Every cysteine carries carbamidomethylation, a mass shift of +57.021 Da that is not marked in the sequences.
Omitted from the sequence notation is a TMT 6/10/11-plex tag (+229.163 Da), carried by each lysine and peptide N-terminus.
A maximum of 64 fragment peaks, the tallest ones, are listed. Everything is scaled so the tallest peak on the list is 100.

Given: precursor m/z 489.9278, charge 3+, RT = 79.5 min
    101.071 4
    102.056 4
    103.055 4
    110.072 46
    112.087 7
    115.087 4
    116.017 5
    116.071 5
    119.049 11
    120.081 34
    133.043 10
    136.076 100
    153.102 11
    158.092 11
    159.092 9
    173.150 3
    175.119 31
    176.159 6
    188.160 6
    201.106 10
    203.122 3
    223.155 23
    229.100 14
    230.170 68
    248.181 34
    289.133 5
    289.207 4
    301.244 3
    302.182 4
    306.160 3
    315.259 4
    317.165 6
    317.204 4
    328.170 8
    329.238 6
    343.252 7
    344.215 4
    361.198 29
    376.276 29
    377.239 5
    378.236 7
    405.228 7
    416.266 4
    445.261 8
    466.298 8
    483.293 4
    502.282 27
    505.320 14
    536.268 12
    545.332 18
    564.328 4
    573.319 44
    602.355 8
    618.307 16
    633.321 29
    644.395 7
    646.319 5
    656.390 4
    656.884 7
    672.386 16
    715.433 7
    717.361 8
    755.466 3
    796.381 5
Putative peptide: GSAGAVYPMVMR (0.99)
Modifications: only the fixed ones | Formula: C61[13C]4H107N16[15N]O17S2 | Monoisotopic mass: 1466.7577 Da | Bonds covered: 9 of 11 | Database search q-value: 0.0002 | Residues whose order the peaks leave open: G1-A3
Fragment annotation: 175.119 y1, 306.160 y2, 405.228 y3, 536.268 y4, 633.321 y5, 317.165 y5++, 796.381 y6, 445.261 b3, 502.282 b4, 573.319 b5, 672.386 b6, 158.092 y1-NH3, 289.133 y2-NH3, 644.395 a6, 328.170 int(PMV), 112.087 immonium R-NH3, 136.076 immonium Y, 230.170 intact tag

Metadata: The biological material was derived from Canis lupus familiaris. Recorded for this sample: material: blood plasma. The digesting enzyme was trypsin. The measurements were made on Q Exactive Plus.